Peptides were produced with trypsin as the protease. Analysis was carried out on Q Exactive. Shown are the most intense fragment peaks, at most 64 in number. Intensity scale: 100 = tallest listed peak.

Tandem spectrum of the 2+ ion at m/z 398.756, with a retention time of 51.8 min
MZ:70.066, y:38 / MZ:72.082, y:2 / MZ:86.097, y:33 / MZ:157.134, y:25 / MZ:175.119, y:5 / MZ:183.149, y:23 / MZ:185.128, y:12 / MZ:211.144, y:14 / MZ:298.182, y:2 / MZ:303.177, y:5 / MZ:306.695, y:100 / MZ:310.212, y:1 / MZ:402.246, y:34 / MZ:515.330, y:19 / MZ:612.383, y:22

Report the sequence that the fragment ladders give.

At charge 2+, a precursor m/z of 398.756 gives a neutral mass of 795.497 Da.

y series (read from the C-terminus; start 19.018, water plus a proton):
y1 175.119: +156.101 = R
y2 303.177: +128.058 = Q
y3 402.246: +99.069 = V
y4 515.330: +113.084 = L/I
y5 612.383: +97.053 = P
Difference between MH+ and the last y ion: 184.12 = possibly A + L/I (order not shown)

So far the sequence reads [184.12]PLVQR, with masses in place of the unread parts. L stands for leucine or isoleucine, which have the same mass.

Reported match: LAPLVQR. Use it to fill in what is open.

184.12: LA, 184.121 by calculation
The peptide's calculated mass is 795.497 Da.

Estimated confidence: confident
Identified fragments:
* 70.066 = immonium P
* 72.082 = immonium V
* 86.097 = immonium L/I
* 157.134 = a2+
* 175.119 = y1+
* 183.149 = internal-PL-CO
* 185.128 = b2+
* 211.144 = internal-PL
* 298.182 = y5-NH3++
* 303.177 = y2+
* 306.695 = y5++
* 310.212 = internal-PLV
* 402.246 = y3+
* 515.330 = y4+
* 612.383 = y5+